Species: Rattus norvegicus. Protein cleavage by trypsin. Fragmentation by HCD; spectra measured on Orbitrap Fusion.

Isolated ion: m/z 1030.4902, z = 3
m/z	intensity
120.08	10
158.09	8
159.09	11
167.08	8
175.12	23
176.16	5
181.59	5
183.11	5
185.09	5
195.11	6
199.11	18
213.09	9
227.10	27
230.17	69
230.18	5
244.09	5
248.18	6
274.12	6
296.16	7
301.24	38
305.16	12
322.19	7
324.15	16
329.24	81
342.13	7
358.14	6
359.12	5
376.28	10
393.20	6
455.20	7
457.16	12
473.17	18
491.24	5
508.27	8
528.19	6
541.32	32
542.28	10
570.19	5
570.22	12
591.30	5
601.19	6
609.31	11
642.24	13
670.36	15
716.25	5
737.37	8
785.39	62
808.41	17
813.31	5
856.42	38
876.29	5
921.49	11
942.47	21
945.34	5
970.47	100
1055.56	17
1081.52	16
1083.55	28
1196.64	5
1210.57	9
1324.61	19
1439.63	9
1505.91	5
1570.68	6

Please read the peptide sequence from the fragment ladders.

The neutral mass calculated from the precursor m/z 1030.4902 and charge 3+ is 3088.449 Da.

y ladder (C-terminus first), start = water + proton (19.018):
y1 175.12: +156.10 = R
y2 322.19: +147.07 = F
y3 508.27: +186.08 = W
y4 609.31: +101.04 = T
y5 737.37: +128.06 = Q
y6 808.41: +71.04 = A
y7 921.49: +113.08 = L/I
y8 1081.52: +160.03 = C(+57.02)
y9 1210.57: +129.05 = E
y10 1324.61: +114.04 = N
y11 1439.63: +115.02 = D
y12 1570.68: +131.05 = M
Difference between MH+ and the last y ion: 1518.78 = a gap of unknown composition

Take a proton (1.007) as the start and read the b series from the N-terminus:
b1 329.24: +328.23 = V with the terminal +229.16
b3 541.32: +212.08 = a gap, perhaps D + P
b4 670.36: +129.04 = E
b5 785.39: +115.03 = D
b6 856.42: +71.03 = A
b7 970.47: +114.05 = N
b8 1083.55: +113.08 = L/I
b9 1196.64: +113.09 = L/I

Given the precursor mass, the b ion at 1196.64 and the y ion at 1570.68 break bonds that are 323.14 apart: a gap, perhaps H + W

What the steps support is [TMT6plex]-V<gap 212.08>EDANLL<gap 323.14>MDNEC[Carbamidomethyl]LAQTWFR; they leave the rest open. Read L as L or I.

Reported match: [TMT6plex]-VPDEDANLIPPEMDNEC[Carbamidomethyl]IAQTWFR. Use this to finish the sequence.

212.08 = PD (calculated 212.080)
323.14 = PPE (calculated 323.148)
Its calculated mass is 3088.447 Da, and the precursor gives 3088.449.

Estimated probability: 99%
Peaks accounted for: 175.12 y1, 322.19 y2, 508.27 y3, 609.31 y4, 305.16 y4²⁺, 737.37 y5, 808.41 y6, 921.49 y7, 1081.52 y8, 1210.57 y9, 1324.61 y10, 1439.63 y11, 1570.68 y12, 329.24 b1, 541.32 b3, 670.36 b4, 785.39 b5, 856.42 b6, 970.47 b7, 1083.55 b8, 1196.64 b9, 158.09 y1-NH3, 491.24 y3-NH3, 591.30 y4-H2O, 301.24 a1, 942.47 a7, 1055.56 a8, 185.09 PD-CO internal, 195.11 PP internal, 199.11 PE-CO internal, 213.09 PD internal, 227.10 PE internal, 244.09 NE internal, 274.12 C[Carbamidomethyl]I internal, 324.15 PPE internal, 342.13 PDE internal, 358.14 PEM internal, 359.12 DNE internal, 455.20 PPEM internal, 457.16 PDED internal, 473.17 PEMD internal, 528.19 PDEDA internal, 570.22 PPEMD internal, 642.24 PDEDAN internal, 716.25 PEMDNE internal, 120.08 imm(F), 159.09 imm(W), 230.17 cleaved tag